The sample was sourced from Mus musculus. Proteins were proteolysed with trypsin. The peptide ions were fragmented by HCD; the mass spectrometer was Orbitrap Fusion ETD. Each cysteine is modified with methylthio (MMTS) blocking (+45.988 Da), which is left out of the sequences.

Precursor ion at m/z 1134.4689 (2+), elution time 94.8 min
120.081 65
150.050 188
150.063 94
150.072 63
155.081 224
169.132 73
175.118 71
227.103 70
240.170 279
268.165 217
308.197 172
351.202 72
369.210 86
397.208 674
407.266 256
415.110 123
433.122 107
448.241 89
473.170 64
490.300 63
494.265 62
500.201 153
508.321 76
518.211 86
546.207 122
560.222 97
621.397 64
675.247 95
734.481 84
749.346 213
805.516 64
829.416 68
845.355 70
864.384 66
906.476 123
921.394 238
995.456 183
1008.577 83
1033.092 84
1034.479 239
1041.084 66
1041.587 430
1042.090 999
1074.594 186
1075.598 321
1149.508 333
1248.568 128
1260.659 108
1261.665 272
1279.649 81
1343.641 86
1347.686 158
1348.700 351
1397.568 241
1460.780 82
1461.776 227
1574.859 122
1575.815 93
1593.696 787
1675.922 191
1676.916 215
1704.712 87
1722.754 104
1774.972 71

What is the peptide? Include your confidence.
ECPGIEPVCVDLGDWDATEK (99%)

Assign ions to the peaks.
448.241 -> y4, 749.346 -> y6, 864.384 -> y7, 921.394 -> y8, 1034.479 -> y9, 1149.508 -> y10, 1248.568 -> y11, 1397.568 -> y12, 1593.696 -> y14, 1722.754 -> y15, 995.456 -> y18^2, 433.122 -> b4, 546.207 -> b5, 675.247 -> b6, 1704.712 -> y15-H2O, 415.110 -> b4-H2O, 518.211 -> a5, 268.165 -> internal-PGI, 397.208 -> internal-PGIE, 494.265 -> internal-PGIEP, 560.222 -> internal-PVCVD
Likely interfering peptide: LAPPLVTLLSGEPEVQYVALR/2 at m/z 1133.15, with 175.118 -> y1, 805.516 -> b8, 1074.594 -> y9, 1260.659 -> y11, 1347.686 -> y12, 1460.780 -> y13